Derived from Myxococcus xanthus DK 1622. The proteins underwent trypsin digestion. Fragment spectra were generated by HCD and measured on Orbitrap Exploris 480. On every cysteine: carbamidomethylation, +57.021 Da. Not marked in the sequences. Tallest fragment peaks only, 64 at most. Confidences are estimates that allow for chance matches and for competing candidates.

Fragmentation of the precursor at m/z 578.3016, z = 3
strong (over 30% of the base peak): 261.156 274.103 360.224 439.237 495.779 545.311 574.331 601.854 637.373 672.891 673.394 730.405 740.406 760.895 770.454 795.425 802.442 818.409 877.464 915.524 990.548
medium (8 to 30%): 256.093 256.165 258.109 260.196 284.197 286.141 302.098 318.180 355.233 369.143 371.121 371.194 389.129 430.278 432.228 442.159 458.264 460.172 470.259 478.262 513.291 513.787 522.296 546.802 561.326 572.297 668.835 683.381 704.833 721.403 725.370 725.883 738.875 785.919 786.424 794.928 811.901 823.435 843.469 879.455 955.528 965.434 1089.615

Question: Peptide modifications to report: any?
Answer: No reportable modification.

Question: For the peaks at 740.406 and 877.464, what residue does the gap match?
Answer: Peak-to-peak difference 137.058; matches histidine (H), residue mass 137.059.

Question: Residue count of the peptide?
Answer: Residues: 18.

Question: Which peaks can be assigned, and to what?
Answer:
y2+	260.196
y7+	683.381
y8+	740.406
y9+	877.464
y9++	439.237
y10+	990.548
y10++	495.779
y11+	1089.615
y11++	545.311
y12++	601.854
y13++	637.373
y14++	672.891
y15++	730.405
y16++	794.928
y17++	823.435
b3+	274.103
b4+	389.129
b5+	460.172
y15-H2O++	721.403
y16-H2O++	785.919
b3-H2O+	256.093
b4-H2O+	371.121
b5-H2O+	442.159
parent-H2O+++	572.297
AAL internal	256.165
DAA internal	258.109
ALV internal	284.197
GED internal	302.098
DAAL internal	371.194
y14++ iso1	673.394
y16-H2O++ iso1	786.424
y16++ iso1	795.425

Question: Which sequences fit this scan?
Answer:
- SGEDAALVIHGHGTGALK (confidence 0.99)
Probably co-isolated: LQIEKDALAR [z=2] - b3+ 355.233, y4+ 430.278, y7+ 802.442, y8+ 915.524